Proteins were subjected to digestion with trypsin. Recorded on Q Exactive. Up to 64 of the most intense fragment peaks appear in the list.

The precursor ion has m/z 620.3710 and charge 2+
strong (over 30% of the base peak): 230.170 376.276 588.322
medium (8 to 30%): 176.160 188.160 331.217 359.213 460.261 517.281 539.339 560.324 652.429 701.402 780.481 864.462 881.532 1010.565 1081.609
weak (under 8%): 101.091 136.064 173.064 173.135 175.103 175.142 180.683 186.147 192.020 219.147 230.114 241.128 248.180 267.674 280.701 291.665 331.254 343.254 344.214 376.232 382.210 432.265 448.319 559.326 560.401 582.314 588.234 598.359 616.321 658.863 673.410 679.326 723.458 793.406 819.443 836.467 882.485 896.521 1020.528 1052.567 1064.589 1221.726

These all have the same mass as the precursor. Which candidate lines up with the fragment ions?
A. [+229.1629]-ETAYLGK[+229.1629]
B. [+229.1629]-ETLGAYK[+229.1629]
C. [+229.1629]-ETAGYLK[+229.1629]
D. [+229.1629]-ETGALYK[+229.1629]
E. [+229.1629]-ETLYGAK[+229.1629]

D = [+229.1629]-ETGALYK[+229.1629].

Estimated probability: 0.99
Matched peaks:
230.114 int. TGA
230.170 intact tag
331.217 a1
359.213 b1
376.276 y1
432.265 a2
460.261 b2
517.281 b3
539.339 y2
560.324 a4
588.322 b4
652.429 y3
673.410 a5
701.402 b5
723.458 y4
780.481 y5
836.467 a6
864.462 b6
881.532 y6